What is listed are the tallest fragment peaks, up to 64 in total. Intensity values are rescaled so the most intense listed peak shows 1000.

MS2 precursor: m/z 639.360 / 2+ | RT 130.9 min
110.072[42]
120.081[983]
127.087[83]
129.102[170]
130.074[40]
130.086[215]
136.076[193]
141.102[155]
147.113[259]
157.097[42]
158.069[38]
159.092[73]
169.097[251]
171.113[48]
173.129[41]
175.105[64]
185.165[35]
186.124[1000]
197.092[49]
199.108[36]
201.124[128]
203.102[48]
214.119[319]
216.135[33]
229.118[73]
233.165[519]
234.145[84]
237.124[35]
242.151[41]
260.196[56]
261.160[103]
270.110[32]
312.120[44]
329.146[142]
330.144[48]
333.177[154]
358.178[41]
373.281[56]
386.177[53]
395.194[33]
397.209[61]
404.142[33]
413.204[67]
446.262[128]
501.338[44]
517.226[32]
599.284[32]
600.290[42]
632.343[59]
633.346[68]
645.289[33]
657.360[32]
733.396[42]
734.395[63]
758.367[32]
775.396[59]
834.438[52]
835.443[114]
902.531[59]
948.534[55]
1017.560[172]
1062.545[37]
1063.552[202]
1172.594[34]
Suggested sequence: FLDSNSLQLLK
Assignment confidence: 99%
Mods: none | Formula: C58H96N14O18 | Intensity explained: 37% | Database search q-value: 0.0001 | Protein match: Domain of unknown function WSN domain-containing protein (CELE_Y116A8C.33, Q9U2S0) | Observed mass: 1276.705 Da | Order taken from the database: F1-L2, S4-L7
Assignments: imm. F at 120.081; a2 at 233.165; y1 at 147.113; y1-17 at 130.086; y9 at 1017.560; y1-18 at 129.102; b2 at 261.160; y8 at 902.531; y2 at 260.196; y3 at 373.281; y4 at 501.338; b3-18 at 358.178; int. DSNS at 404.142
Looks chimeric with: NVDITTWLGEK, charge 2, m/z 638.34; its peaks: b2 at 214.119; b3 at 329.146; y3 at 333.177; y4 at 446.262; y5 at 632.343; y7 at 834.438; y9 at 1062.545

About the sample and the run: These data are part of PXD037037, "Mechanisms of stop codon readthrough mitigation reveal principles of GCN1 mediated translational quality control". Species in the dataset: Caenorhabditis elegans and Homo sapiens. Digestion: trypsin. Peptides were fragmented with HCD and the spectra were recorded on Q Exactive HF.